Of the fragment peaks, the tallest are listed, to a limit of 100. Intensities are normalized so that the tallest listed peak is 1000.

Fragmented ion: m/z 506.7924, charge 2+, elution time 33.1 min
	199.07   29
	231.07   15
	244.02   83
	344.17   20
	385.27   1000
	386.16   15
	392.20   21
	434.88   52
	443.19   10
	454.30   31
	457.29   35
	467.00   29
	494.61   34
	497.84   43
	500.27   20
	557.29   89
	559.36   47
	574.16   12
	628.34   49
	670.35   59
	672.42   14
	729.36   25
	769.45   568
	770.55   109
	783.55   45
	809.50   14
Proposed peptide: SGVPLGGLGAGK
Estimated probability: 0.90
PTMs: none
Elemental formula: C44H77N13O14
Intensity explained: 79%
Backbone bonds with an ion: 4 of 11
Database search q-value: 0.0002
Neutral mass: 1011.570 Da
Order taken from the database: S1-G2, P4-L5, G6-A10, G11-K12
Ion assignments: 244.02 = b3, 385.27 = y9++, 434.88 = y10++, 454.30 = b5, 497.84 = precursor-H2O++, 559.36 = y7, 769.45 = y9, 770.55 = y9 M+1, 809.50 = b10

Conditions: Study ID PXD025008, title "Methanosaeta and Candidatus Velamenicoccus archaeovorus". Recorded for this sample: run type: fraction series; organism: Methanosaeta and Candidatus Velamenicoccus archaeovorus (enrichment culture); material: cells; medium: methanogenic medium with limonene as carbon source; extract: 10 000 S pellet (10kS cells); fraction: gel slice 01. Digestion protease: trypsin. For these measurements the instrument was LTQ Orbitrap Velos and fragmentation was done by CID. Expect fragment mass errors of up to 0.5 m/z.